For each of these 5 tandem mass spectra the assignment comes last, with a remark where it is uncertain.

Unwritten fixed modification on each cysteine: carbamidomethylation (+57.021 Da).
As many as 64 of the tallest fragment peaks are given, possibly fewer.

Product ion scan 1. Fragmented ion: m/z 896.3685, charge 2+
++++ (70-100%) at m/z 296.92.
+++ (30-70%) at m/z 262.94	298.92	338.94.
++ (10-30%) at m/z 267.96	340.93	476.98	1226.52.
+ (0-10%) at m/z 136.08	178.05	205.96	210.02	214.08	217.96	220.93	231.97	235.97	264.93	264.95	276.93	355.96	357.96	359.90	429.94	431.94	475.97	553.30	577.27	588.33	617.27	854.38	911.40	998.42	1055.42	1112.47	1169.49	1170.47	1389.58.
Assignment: unassigned

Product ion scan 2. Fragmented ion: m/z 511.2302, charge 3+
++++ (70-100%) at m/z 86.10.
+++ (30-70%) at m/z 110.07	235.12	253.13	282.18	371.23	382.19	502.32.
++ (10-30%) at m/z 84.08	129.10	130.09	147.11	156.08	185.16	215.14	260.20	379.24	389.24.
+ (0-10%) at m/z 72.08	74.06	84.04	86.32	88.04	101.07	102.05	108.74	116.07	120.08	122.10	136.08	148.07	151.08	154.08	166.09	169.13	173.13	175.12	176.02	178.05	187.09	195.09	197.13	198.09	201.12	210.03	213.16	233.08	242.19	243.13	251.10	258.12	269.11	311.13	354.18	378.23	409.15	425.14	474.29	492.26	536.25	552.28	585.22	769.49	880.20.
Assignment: no reliable match

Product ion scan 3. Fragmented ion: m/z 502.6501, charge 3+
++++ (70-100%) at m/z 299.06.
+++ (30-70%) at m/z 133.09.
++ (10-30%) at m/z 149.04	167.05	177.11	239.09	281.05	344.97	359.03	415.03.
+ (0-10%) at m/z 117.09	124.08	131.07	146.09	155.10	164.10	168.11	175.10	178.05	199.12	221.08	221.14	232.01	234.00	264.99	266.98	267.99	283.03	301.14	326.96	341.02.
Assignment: none found

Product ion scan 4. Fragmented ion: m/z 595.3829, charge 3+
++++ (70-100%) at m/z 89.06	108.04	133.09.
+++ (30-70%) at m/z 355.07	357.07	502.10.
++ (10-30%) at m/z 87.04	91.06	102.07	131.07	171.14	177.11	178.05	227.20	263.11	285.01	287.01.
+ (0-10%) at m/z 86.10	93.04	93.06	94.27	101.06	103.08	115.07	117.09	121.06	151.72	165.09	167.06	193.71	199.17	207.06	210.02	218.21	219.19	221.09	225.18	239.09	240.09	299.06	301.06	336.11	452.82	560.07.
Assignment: no reliable match

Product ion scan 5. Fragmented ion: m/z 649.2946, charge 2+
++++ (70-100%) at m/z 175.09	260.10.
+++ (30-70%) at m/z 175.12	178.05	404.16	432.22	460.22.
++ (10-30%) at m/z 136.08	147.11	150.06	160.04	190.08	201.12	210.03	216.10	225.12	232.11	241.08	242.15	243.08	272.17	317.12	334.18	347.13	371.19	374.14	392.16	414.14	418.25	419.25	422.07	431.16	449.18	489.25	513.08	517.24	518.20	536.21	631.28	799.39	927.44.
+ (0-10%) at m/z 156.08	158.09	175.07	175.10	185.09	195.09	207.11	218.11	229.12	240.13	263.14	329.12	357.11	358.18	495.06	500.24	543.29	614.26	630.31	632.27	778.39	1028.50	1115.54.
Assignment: no peptide assigned

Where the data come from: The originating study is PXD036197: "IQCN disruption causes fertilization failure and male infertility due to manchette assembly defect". Species of origin: Mus musculus. Digestion protease: trypsin. Source instrument: Q Exactive HF. Peaks come from MaxQuant's processed lists, in which most multiply charged fragments are given as 1+.